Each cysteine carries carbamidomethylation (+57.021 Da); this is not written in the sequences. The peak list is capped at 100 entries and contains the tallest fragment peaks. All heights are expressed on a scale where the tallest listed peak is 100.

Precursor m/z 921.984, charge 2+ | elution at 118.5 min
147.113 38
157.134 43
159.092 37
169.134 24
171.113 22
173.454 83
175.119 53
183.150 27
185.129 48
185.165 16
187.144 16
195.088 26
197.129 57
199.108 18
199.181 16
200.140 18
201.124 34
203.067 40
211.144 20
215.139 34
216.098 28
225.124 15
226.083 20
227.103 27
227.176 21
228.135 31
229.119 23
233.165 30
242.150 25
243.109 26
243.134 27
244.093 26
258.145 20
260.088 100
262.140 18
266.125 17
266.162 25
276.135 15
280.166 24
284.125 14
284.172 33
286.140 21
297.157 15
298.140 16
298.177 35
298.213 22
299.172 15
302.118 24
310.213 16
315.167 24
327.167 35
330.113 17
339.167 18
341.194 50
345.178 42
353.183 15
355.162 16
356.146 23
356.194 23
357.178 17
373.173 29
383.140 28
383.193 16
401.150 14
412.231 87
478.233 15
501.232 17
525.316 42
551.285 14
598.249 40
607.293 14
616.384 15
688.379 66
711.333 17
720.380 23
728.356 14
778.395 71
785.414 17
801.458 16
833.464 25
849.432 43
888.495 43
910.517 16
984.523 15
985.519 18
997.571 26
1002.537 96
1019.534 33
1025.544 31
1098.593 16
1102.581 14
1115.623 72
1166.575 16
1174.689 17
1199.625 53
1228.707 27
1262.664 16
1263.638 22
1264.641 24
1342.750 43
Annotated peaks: {"y(1)": 147.11, "y(2)": 284.17, "y(3)": 341.19, "y(4)": 412.23, "y(5)": 525.32, "y(6)": 688.38, "y(7)": 801.46, "y(8)": 888.50, "y(9)": 1002.54, "y(10)": 1115.62, "y(11)": 1228.71, "y(12)": 1342.75, "b(2)": 203.07, "b(3)": 260.09, "b(4)": 373.17, "b(5)": 501.23, "b(7)": 728.36, "y(2)-H2O": 266.16, "y(9)-H2O": 984.52, "y(9)-NH3": 985.52, "y(10)-NH3": 1098.59, "b(4)-H2O": 355.16, "b(6)-NH3": 598.25, "b(7)-NH3": 711.33, "a(4)": 345.18, "internal IAG": 242.15, "internal AGH": 266.13, "internal DGL": 286.14, "internal INS-H2O": 297.16, "internal GLQ": 299.17, "internal INS": 315.17, "internal LQN": 356.19, "internal NSIY": 478.23}
Candidates, best first: {"SDGLQNLINSIYIAGHK": 0.90}
Mods: none
Formula: C81H131N23O26
Bonds covered: 15 of 16
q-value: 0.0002
Protein: asparaginase (ansB, D5RBI8)
Measured neutral mass: 1841.953 Da

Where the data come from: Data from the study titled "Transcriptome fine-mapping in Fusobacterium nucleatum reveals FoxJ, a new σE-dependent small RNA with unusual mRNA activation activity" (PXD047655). Biological source: Fusobacterium nucleatum subsp. nucleatum ATCC 23726. Conditions of this sample: strain: ATCC 23726; material: cells; genome: NZ_CP028109.1. Digestion protease: trypsin. Spectra were acquired by HCD fragmentation; the instrument was Orbitrap Fusion.